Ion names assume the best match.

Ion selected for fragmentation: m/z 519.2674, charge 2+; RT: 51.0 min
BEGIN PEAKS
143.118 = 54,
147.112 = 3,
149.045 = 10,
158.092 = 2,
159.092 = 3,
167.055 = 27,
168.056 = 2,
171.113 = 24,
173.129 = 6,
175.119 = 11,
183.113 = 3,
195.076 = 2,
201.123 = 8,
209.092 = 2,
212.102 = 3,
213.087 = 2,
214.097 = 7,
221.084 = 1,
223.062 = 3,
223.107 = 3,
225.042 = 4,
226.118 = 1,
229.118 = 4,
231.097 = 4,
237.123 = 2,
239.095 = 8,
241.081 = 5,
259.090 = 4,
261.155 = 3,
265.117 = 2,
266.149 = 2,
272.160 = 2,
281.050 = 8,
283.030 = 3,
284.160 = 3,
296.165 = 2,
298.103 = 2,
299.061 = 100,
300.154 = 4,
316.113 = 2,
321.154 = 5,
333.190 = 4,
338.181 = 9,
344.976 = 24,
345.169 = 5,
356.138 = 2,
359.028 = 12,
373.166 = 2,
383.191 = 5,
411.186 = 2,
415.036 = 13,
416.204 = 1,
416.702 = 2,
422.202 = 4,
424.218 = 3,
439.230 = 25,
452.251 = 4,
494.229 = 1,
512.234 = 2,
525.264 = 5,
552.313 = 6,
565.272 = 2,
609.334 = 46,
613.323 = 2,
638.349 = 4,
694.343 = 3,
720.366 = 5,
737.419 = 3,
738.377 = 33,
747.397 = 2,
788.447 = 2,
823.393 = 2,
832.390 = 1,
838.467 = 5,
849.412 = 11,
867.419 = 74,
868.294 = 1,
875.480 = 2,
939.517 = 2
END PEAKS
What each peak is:
ion	m/z
y1 +R	175.119
y2 +Y	338.181
y3 +T	439.230
y4 +L	552.313
y5 +G	609.334
y6 +E	738.377
y7 +E	867.419
b2 +AV	171.113
b3 +E	300.154
y1-NH3	158.092
y2-NH3	321.154
y3-NH3	422.202
y5-H2O++	296.165
y6-H2O	720.366
y7-H2O	849.412
b4-H2O	411.186
a2	143.118
a3	272.160
internal-VE-CO	201.123
internal-VE	229.118
internal-EE-CO	231.097
internal-TY-CO	237.123
internal-EE-H2O	241.081
internal-EE	259.090
internal-TY	265.117
internal-EEG-H2O	298.103
internal-EEG	316.113
Putative peptide: AVEEGLTYR
Conf.: very high, 99%
PTMs: none
Molecular formula: C45H72N12O16
Order not fixed by the main ion series: A1-V2

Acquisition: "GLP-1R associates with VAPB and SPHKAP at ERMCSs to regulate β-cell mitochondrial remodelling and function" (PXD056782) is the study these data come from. The sample analysed here came from Rattus norvegicus. Proteins were proteolysed with trypsin. Instrument = Q Exactive; fragmentation = HCD.